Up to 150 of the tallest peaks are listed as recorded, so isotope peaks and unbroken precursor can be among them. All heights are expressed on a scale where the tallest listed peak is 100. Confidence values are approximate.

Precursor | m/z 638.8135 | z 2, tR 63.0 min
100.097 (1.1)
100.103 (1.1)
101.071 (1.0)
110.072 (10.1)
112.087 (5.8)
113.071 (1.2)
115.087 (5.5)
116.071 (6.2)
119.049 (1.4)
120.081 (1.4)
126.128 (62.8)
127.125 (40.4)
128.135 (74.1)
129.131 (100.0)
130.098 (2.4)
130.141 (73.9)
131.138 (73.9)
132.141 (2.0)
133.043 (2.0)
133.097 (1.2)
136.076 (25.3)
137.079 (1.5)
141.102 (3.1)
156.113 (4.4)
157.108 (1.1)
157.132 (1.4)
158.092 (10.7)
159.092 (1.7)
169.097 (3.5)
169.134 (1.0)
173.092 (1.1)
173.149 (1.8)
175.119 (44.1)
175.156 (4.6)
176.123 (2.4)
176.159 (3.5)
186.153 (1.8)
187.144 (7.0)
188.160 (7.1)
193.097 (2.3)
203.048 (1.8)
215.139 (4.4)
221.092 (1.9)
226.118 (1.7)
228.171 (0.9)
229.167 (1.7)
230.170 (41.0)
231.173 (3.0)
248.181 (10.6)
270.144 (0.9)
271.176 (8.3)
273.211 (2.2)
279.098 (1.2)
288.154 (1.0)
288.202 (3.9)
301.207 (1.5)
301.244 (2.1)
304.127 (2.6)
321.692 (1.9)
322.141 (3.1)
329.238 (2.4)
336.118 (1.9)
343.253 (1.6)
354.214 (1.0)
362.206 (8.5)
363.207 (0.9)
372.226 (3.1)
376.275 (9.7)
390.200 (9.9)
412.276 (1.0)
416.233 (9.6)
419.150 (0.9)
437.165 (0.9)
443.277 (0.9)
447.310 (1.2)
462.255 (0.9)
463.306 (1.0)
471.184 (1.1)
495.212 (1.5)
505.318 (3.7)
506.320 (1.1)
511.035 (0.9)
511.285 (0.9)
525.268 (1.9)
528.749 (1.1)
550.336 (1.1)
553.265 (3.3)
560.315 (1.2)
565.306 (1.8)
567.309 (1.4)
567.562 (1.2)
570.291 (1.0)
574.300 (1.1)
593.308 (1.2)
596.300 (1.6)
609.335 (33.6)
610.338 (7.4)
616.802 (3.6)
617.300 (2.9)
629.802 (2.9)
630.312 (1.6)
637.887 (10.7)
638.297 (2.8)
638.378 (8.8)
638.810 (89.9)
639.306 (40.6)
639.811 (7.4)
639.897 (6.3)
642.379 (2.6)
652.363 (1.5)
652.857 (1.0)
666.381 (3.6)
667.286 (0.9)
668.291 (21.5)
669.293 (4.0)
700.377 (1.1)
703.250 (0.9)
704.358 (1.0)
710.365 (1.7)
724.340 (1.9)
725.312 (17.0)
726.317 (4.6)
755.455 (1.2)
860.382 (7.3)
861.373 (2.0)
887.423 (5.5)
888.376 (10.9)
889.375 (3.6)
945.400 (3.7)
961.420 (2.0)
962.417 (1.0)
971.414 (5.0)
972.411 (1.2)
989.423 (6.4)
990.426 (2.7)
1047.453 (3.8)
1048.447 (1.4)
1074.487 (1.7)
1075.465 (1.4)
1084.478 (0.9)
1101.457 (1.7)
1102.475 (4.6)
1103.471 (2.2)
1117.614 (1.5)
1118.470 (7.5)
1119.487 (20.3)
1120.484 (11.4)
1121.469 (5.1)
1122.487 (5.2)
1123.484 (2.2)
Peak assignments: [(112.087, "Imm-R-NH3"), (126.128, "tag reporter"), (127.125, "tag reporter"), (128.135, "tag reporter"), (129.131, "tag reporter"), (130.141, "tag reporter"), (131.138, "tag reporter"), (132.141, "tag reporter 13C"), (133.043, "Imm-C(cam)"), (136.076, "Imm-Y"), (137.079, "Imm-Y 13C"), (157.108, "y1-H2O"), (158.092, "y1-NH3"), (175.119, "y1"), (176.123, "y1 13C"), (187.144, "internal TL-CO"), (193.097, "internal GY-CO"), (215.139, "internal TL"), (221.092, "internal GY"), (230.170, "cleaved tag"), (231.173, "cleaved tag 13C"), (271.176, "y2-NH3"), (279.098, "internal YD"), (288.202, "y2"), (304.127, "internal GYT-H2O"), (322.141, "internal GYT"), (336.118, "internal YDG"), (362.206, "a1"), (363.207, "a1 13C"), (372.226, "y3-NH3"), (390.200, "b1"), (437.165, "internal DGYT"), (525.268, "a2"), (553.265, "b2"), (609.335, "y5"), (610.338, "y5 13C"), (629.802, "precursor-H2O++"), (638.810, "precursor++"), (639.306, "precursor++ 13C"), (639.811, "precursor++ 13C2"), (668.291, "b3"), (669.293, "b3 13C"), (725.312, "b4"), (726.317, "b4 13C"), (860.382, "a5"), (887.423, "y7"), (888.376, "b5"), (889.375, "b5 13C"), (971.414, "b6-H2O"), (972.411, "b6-H2O 13C"), (989.423, "b6"), (990.426, "b6 13C")]
Possible identities:
1. [TMT6plex]-C[Carbamidomethyl]YDGYTLR (0.99)
Modifications: a TMT 6/10/11-plex tag on the N-terminus and carbamidomethylation on C1 | Chemical formula: C53[13C]4H86N13[15N]O17S | Calculated mass: 1275.6121 Da | Mass error: +0.3 ppm | Matched intensity: 76%

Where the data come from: The specimen is from Bos taurus. Conditions of this sample: material: serum. Digestion was done with trypsin. The instrument in this experiment was Q Exactive.